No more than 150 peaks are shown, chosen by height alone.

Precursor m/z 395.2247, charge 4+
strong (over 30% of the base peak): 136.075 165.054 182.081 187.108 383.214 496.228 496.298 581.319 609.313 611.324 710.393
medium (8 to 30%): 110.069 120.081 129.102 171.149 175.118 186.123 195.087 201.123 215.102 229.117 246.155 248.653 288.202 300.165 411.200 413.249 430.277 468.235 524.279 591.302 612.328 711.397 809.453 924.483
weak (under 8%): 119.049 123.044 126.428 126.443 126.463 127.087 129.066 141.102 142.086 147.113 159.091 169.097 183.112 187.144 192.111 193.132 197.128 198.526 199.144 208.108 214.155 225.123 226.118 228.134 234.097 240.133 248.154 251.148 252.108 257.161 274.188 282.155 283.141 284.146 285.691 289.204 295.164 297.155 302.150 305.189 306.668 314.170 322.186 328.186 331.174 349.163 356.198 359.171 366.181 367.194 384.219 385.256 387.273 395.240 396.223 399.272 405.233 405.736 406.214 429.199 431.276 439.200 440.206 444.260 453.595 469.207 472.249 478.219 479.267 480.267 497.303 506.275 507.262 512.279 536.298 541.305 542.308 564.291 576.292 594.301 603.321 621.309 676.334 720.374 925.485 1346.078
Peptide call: GKNLQLDVVDIHAR, 99%
Modifications: none; Error: +0.7 ppm; Share of listed intensity explained: 40%; Cleavages seen: 12 of 13; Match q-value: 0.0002; Source protein: alpha-glucosidase (SMACR_08406, A0A8S8ZKS2); Observed mass: 1576.870 Da
Peak assignments:
- y5, 611.324
- y6, 710.393
- y4, 496.298
- y3, 383.214
- y1, 175.118
- b2, 186.123
- y2, 246.155
- b4, 413.249
- imm H, 110.069
- b5-NH3, 524.279
- b3, 300.165
- y7, 809.453
- y5 M+1, 612.328
- y4++, 248.653
- y6 M+1, 711.397
- y8, 924.483
- y3++, 192.111
- b2-NH3, 169.097
- b3-NH3, 283.141
- b5, 541.305
- y4 M+1, 497.303
- DVV internal, 314.170
- y4-NH3, 479.267
- y3 M+1, 384.219
- LDV internal, 328.186
- a4, 385.256
- b3-H2O, 282.155
- y5-NH3, 594.301
- y7++, 405.233
- DVVD internal, 429.199
- b5 M+1, 542.308
- IHA internal, 322.186
- b3-NH3 M+1, 284.146
- y4-NH3 M+1, 480.267
- y8 M+1, 925.485

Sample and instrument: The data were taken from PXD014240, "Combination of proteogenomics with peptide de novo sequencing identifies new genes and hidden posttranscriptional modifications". The specimen is from Sordaria macrospora. Sample details: strain: R19027 (wild type); genotype: wild type; genome: PRJNA391581; material: mycelium; time: 7 days; medium: BMM liquid medium; method: trypsin digestion, pH 8. Enzyme used for proteolysis: trypsin.